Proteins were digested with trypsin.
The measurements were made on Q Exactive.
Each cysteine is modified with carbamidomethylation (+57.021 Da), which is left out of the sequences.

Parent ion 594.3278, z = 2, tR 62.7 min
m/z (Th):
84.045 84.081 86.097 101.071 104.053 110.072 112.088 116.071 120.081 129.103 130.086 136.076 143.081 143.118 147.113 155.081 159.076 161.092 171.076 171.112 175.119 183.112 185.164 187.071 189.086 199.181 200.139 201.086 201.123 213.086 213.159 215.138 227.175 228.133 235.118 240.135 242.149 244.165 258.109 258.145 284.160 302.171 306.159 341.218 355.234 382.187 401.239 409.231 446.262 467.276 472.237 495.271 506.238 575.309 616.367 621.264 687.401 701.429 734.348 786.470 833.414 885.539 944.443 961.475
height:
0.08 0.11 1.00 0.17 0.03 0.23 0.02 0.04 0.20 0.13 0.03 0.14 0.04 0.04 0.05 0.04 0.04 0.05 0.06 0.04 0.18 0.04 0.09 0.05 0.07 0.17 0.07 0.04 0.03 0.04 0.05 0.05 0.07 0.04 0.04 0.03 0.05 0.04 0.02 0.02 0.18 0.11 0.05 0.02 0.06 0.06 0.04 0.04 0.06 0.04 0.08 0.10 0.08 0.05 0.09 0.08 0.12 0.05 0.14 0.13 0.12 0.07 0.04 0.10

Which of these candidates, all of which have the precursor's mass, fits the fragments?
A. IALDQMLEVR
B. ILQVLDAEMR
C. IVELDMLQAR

ILQVLDAEMR, option B. Per candidate, the matched b and y ions number 1 for A, 9 for B and 2 for C.

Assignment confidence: very strong, 99%
Labelled peaks: 175.119 (y1) | 306.159 (y2) | 506.238 (y4) | 621.264 (y5) | 734.348 (y6) | 833.414 (y7) | 961.475 (y8) | 227.175 (b2) | 355.234 (b3) | 944.443 (y8-NH3) | 472.237 (y8-H2O++) | 199.181 (a2) | 341.218 (LQV internal) | 84.045 (Imm-E-H2O) | 86.097 (Imm-L/I) | 101.071 (Imm-Q) | 104.053 (Imm-M) | 112.088 (Imm-R-NH3)
Likely co-fragmented peptide: STIVVAGIGIEK [z=2] - 147.113 (y1) | 189.086 (b2) | 302.171 (b3) | 401.239 (b4) | 446.262 (y4) | 616.367 (y6) | 687.401 (y7) | 786.470 (y8) | 885.539 (y9)